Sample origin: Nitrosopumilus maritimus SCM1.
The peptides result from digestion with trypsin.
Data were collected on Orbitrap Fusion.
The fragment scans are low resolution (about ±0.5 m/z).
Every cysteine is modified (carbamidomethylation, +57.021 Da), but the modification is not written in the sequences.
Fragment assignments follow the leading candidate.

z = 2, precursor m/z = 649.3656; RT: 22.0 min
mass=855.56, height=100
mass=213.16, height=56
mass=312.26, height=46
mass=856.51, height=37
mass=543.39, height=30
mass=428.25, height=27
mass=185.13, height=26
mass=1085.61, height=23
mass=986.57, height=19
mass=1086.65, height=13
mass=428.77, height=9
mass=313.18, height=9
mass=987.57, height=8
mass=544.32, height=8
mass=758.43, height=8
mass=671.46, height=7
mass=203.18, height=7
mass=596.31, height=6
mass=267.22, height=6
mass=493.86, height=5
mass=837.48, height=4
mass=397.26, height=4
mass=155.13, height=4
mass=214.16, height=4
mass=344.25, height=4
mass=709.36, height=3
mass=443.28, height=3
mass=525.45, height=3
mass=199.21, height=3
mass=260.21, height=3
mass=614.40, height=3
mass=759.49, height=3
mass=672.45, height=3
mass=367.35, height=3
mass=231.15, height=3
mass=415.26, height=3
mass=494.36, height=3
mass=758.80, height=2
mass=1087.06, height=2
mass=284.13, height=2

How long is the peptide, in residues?
13 residues.

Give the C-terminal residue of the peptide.
Lysine, written K.

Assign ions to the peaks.
y_2 +IK 260.21; y_5 +PGE 543.39; y_6 +A 614.40; y_7 +G 671.46; y_8 +S 758.43; y_9 +P 855.56; y_10 +M 986.57; y_10²⁺ 493.86; y_11 +V 1085.61; b_2 +IV 213.16; b_3 +V 312.26; b_4 +M 443.28; y_5-H2O 525.45; y_6-H2O 596.31; y_9-H2O 837.48; a_2 185.13; a_4 415.26; y_9²⁺ or y_4-H2O 428.25; y_5 13C 544.32; y_7 13C 672.45; y_9 13C 856.51; y_10 13C 987.57; y_11 13C 1086.65

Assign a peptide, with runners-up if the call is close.
1. IVVMPSGAPGEIK - 99%

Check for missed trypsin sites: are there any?
No missed sites.

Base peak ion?
The identity of the m/z 855.56 peak is y_9: the last 9 residues (PSGAPGEIK), charge 1+.

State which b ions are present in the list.
b2, b3 and b4.

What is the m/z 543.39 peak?
You are looking at y_5 at m/z 543.39, which corresponds to the last 5 residues (PGEIK), charge 1+.